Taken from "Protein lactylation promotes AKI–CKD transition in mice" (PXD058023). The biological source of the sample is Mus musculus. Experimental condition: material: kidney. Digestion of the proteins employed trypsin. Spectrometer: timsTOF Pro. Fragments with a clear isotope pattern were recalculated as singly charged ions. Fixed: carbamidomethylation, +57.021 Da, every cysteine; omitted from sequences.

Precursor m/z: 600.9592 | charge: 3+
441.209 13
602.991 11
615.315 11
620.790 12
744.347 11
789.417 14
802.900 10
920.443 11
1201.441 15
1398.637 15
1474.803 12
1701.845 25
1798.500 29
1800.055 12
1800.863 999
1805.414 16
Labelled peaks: 789.417 y6; 920.443 y7; 615.315 b4; 744.347 b5; 441.209 b6^2; 620.790 b9^2; 1800.863 precursor
Peptide call: RK[+72.0211]EEEHMIDWVEK, 0.40
Precursor neutral mass: 1799.856 Da